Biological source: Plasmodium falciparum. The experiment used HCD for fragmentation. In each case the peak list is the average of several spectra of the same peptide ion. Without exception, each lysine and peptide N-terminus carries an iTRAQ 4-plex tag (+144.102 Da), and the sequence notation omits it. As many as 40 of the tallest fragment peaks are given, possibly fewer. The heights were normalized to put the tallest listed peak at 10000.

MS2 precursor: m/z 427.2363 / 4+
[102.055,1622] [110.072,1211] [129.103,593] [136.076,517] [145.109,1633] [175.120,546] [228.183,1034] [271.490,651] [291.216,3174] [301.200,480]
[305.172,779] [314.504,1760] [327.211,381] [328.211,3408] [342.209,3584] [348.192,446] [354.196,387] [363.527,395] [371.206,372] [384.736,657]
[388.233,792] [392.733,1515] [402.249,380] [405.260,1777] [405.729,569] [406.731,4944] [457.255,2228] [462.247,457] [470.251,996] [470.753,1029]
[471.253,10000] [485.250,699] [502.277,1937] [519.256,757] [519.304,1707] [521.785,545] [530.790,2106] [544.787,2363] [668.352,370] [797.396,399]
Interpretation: EKHEEFVNNK (almost certain)
Mods: only the fixed ones
Calculated mass: 1704.9161 Da
Bonds covered: 7 of 9
Fragment annotation: 102.055 = imm(E), 110.072 = imm(H), 145.109 = cleaved tag, 271.490 = b(4)³⁺, 291.216 = y(1), 314.504 = b(5)³⁺, 342.209 = b(3)²⁺, 363.527 = b(6)³⁺, 388.233 = y(2)-NH3, 405.260 = y(2), 406.731 = b(4)²⁺, 462.247 = b(5)-H2O²⁺, 471.253 = b(5)²⁺, 502.277 = y(3)-NH3, 519.304 = y(3), 544.787 = b(6)²⁺, 668.352 = int. KHEE